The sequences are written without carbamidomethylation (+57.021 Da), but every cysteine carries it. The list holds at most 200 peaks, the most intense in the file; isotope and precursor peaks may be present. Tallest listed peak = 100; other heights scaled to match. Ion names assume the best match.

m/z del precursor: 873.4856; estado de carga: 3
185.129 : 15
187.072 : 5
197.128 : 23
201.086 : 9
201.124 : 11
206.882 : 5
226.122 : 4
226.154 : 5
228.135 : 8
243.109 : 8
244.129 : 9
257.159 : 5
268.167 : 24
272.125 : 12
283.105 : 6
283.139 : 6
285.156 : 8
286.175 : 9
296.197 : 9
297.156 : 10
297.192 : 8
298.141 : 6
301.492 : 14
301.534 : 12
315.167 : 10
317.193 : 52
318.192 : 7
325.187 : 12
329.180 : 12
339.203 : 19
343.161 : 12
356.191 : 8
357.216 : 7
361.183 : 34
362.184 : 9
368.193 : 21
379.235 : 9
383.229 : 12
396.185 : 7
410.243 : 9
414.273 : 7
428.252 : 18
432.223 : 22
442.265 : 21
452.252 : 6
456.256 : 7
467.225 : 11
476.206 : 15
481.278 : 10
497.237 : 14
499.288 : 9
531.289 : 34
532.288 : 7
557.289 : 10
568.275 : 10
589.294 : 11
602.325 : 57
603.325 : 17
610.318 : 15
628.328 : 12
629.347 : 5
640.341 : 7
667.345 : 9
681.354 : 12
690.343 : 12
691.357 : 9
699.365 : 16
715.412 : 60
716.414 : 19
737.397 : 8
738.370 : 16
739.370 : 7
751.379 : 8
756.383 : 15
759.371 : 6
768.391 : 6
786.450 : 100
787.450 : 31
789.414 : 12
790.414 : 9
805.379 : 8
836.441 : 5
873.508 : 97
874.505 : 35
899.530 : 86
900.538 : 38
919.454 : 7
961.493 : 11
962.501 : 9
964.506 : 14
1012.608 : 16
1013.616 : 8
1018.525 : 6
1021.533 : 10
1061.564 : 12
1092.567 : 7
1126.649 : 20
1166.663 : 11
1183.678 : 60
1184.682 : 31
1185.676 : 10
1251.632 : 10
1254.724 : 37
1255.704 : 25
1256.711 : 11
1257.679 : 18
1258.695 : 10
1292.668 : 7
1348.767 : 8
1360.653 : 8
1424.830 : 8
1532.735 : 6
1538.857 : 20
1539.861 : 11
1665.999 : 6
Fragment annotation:
mz,ion
786.450,y8
899.530,y9
1183.678,y12
715.412,y7
602.325,y6
317.193,y3
900.538,y9 isotope
1254.724,y13
531.289,y5
787.450,y8 isotope
1184.682,y12 isotope
268.167,b3-H2O
197.128,internal PV
432.223,y4
1538.857,y17
1126.649,y11
339.203,b4-H2O
716.414,y7 isotope
428.252,b5
603.325,y6 isotope
1012.608,y10
738.370,b9-H2O
699.365,b8
610.318,b7-H2O
756.383,b9
185.129,b2
272.125,internal AAE
628.328,b7
325.187,internal PVQ
681.354,b8-H2O
343.161,internal AAAE
1539.861,y17 isotope
1166.663,y12-NH3
481.278,b6-H2O
315.167,internal TAAA
1185.676,y12 2nd isotope
1251.632,b15
410.243,b5-H2O
244.129,internal TAA
499.288,b6
286.175,b3
201.086,internal AE
285.156,internal VQG
1013.616,y10 isotope
243.109,internal QGG
228.135,internal VQ
1424.830,y15
356.191,internal LAGN
357.216,b4
532.288,y5 isotope
739.370,b9-H2O isotope
187.072,internal DA
Proposed peptide: ALTAAAEAGPVQGGGLAGNLLALAVDAAR (confidence 99%)
Modifications: none | Theoretical neutral mass: 2617.4188 Da | Bonds covered: 22 of 28 | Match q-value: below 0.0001 | Observed mass: 2617.435 Da | Residues whose order the peaks leave open: A1-L2, P10-Q12, A27-R29

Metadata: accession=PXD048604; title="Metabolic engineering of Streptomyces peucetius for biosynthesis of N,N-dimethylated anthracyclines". The sample material stems from Streptomyces peucetius subsp. caesius. The proteins underwent trypsin digestion. The measurements used Q Exactive HF as the mass spectrometer and HCD for fragmentation.